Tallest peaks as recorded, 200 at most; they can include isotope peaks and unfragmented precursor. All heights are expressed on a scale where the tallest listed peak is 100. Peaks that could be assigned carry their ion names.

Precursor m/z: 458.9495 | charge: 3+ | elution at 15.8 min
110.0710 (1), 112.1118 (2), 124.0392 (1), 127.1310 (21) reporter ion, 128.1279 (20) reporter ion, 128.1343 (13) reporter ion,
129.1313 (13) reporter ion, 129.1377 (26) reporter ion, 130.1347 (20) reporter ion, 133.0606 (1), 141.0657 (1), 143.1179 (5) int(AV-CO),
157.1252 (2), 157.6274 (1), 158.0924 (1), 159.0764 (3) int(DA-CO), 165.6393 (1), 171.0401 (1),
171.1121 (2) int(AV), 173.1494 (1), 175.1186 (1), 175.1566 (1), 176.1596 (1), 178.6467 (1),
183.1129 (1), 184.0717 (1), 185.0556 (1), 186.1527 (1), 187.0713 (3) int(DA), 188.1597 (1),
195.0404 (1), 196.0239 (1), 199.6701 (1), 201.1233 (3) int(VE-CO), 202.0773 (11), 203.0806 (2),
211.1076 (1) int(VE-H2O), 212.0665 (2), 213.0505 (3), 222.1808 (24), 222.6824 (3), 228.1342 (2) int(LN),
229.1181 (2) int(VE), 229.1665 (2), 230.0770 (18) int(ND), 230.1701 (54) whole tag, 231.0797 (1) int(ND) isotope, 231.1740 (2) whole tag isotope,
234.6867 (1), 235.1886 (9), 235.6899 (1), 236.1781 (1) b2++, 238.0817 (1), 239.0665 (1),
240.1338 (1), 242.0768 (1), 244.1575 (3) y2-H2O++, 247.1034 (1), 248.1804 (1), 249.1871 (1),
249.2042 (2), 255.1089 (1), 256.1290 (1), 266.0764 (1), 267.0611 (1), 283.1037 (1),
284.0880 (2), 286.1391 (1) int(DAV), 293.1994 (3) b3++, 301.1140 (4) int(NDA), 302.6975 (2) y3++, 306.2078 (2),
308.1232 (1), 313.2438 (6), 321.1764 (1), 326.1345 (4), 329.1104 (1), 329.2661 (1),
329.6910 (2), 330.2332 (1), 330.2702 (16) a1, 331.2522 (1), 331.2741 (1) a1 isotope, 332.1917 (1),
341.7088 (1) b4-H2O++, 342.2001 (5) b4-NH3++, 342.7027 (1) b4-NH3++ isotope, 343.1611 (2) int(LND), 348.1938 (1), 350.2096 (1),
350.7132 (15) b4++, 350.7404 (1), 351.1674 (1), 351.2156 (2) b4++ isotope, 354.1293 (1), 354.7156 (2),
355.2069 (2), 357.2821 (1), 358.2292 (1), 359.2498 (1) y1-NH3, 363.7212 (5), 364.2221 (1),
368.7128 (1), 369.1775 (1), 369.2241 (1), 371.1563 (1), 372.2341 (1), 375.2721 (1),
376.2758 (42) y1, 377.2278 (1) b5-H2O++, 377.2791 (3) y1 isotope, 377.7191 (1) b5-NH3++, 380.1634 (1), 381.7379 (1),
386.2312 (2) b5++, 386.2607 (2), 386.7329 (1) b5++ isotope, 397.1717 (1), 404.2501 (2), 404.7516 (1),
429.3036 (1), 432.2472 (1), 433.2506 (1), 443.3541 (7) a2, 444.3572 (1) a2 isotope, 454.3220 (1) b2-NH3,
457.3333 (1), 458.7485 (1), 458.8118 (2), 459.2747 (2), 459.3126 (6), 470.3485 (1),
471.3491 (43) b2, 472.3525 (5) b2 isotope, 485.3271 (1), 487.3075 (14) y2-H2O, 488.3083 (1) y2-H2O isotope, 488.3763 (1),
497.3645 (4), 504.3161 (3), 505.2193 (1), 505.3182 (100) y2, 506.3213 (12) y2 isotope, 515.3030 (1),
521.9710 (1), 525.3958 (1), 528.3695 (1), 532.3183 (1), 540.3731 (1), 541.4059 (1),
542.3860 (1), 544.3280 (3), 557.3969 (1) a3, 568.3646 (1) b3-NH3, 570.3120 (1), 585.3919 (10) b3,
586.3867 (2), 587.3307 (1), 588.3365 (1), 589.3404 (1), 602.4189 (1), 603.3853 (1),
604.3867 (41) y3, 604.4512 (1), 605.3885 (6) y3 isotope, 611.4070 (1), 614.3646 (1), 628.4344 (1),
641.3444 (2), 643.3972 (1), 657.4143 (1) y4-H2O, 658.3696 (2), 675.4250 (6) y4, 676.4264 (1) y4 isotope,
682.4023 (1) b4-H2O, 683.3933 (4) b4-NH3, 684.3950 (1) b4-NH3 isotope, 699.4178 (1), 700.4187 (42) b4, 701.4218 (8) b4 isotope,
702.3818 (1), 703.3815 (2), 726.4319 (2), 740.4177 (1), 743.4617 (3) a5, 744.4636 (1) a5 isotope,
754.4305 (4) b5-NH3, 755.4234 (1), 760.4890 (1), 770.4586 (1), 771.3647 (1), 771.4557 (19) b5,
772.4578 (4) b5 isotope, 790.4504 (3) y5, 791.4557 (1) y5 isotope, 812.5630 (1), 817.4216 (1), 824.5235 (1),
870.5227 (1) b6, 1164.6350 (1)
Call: K[+229.1629]LNDAVEK[+229.1629]
Estimated probability: 80%
Competing matches: [+229.1629]-KLNDAVEK[+229.1629] (confidence 10%)

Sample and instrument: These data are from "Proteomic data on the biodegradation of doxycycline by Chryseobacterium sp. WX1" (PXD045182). The material is from Chryseobacterium sp. P567. Experimental condition: strain: WX1; material: cells; time: 24 h; medium: doxycycline degradation medium. The proteins were cleaved with trypsin. Instrument: Orbitrap Exploris 480, HCD.